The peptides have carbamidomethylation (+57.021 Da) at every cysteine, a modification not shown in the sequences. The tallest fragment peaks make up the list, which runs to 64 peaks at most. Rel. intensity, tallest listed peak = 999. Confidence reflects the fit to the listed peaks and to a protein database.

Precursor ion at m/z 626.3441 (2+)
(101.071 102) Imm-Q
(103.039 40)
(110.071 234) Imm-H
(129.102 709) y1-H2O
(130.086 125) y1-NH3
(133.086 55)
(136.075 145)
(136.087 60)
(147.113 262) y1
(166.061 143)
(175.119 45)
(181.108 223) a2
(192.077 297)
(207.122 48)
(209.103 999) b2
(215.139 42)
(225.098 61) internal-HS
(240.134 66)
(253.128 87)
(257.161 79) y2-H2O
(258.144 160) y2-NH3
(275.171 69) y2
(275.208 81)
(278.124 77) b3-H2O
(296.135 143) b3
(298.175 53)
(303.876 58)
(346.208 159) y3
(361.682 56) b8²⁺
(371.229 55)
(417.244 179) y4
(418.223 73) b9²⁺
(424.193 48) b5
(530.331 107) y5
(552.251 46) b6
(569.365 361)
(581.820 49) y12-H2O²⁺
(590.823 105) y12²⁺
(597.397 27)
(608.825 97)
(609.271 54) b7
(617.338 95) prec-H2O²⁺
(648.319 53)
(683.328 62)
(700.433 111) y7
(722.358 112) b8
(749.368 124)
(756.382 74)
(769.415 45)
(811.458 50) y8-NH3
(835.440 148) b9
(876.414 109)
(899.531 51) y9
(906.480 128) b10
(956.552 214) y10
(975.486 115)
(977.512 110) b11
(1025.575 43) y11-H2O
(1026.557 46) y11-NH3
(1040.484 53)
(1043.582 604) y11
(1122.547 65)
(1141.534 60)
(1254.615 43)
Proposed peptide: AHSGAQGLLAAQK
ID confidence: very strong, 99%
Mods: none; Elemental formula: C53H90N18O17; Explained intensity: 69%; Backbone bonds with an ion: 12 of 12; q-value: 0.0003; Organism: Homo sapiens

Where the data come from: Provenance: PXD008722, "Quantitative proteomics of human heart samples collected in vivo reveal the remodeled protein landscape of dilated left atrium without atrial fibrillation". organism=Homo sapiens. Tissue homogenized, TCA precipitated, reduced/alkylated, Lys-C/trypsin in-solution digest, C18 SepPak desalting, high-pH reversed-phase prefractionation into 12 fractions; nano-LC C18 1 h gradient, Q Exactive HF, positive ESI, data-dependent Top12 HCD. Recorded for this sample: material: right atrium biopsy; clinical group: mitral valve regurgitation; fraction: 10. Proteolysis was carried out with trypsin. The spectra were recorded with HCD fragmentation.